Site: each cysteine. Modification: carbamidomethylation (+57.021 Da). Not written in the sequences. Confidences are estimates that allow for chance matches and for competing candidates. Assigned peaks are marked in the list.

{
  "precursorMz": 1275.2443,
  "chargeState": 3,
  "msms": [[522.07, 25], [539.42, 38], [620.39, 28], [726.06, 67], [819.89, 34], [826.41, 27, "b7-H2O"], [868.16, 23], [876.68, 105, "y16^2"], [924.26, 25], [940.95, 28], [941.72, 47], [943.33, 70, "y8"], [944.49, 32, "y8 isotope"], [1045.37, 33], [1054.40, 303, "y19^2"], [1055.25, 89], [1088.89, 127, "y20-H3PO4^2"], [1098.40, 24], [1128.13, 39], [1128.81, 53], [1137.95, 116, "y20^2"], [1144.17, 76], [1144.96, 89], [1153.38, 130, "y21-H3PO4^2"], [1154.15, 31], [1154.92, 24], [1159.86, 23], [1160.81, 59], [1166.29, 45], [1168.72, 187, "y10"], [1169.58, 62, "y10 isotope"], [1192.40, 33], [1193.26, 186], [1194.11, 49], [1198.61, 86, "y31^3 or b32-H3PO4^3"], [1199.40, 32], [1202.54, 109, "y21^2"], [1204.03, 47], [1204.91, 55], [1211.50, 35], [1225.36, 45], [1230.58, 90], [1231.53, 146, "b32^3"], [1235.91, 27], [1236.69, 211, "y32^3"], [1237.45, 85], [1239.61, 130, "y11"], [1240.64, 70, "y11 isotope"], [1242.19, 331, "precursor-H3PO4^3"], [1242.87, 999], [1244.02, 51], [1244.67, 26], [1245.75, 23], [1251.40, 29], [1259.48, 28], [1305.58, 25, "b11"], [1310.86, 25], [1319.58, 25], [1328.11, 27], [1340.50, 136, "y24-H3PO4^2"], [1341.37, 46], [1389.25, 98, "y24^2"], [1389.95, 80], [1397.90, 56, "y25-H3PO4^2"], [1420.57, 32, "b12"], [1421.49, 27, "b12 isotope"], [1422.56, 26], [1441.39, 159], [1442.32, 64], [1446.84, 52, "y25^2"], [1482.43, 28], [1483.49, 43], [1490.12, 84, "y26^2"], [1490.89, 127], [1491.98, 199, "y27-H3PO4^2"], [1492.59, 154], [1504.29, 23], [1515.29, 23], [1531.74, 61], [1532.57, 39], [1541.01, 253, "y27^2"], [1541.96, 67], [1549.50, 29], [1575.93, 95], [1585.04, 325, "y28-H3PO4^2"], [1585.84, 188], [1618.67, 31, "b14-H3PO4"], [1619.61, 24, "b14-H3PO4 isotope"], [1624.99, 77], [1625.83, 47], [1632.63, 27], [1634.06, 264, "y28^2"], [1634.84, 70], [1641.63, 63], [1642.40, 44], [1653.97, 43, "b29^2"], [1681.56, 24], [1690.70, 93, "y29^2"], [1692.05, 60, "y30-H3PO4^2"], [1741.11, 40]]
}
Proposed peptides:
- DNLTLWTSDMQDES(+79.97)PEEIKEAAAPKPAEEQKEI via the M+1 peak, 70%
- DNLTLWTSDMQDES(+79.97)PEEIKEAAAPKPAEEQ(+0.98)KEI, 25%
Neutral mass: 3822.711 Da (M+1 peak)

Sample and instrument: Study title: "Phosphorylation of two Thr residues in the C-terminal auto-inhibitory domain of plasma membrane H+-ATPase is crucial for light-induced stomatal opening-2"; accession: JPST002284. The sample is from Arabidopsis thaliana. The digesting enzyme was trypsin. What were the spectra measured on? LTQ Orbitrap. Low-resolution MS/MS; allow 0.5 m/z on fragment masses.